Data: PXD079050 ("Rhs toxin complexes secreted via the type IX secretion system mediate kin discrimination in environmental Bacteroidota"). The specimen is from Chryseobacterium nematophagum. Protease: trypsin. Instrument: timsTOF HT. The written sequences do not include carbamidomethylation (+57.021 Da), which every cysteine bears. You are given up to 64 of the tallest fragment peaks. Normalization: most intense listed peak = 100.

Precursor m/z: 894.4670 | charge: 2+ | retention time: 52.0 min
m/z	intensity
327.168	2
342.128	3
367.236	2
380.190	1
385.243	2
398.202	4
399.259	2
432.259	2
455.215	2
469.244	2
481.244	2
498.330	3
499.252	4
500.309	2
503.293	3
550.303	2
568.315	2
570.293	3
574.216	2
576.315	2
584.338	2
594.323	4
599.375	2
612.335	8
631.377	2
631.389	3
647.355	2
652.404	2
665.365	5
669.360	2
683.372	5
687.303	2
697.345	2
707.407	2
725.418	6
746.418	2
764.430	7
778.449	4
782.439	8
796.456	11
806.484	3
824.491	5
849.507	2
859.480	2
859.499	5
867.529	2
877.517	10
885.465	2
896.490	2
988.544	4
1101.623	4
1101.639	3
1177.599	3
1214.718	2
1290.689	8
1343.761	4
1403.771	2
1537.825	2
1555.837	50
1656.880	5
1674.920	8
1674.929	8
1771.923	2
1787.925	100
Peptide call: MTPDEILEEVKASGLR
P(correct): 99%
Modifications: none
Elemental formula: C76H130N20O27S
Intensity explained: 54%
Bond coverage: 10 of 15
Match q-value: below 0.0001
From protein: NADH-quinone oxidoreductase subunit F (nuoF, A0A3M7TES4)
Location: 36-51
Taxon: Chryseobacterium nematophagum
Precursor neutral mass: 1786.919 Da
Order not fixed by the main ion series: P3-D4, E9-V10, S13-R16
Marked peaks: internal-PDE 342.128 | y4+ 432.259 | internal-PDEI 455.215 | y5+ 503.293 | b5+ 574.216 | y6+ 631.389 | b6+ 687.303 | internal-PDEILE 697.345 | y8+ 859.499 | precursor-H2O++ 885.465 | y9+ 988.544 | y10+ 1101.623 | y11+ 1214.718 | y12+ 1343.761 | y14-H2O+ 1537.825 | y14+ 1555.837 | y15+ 1656.880 | precursor+ 1787.925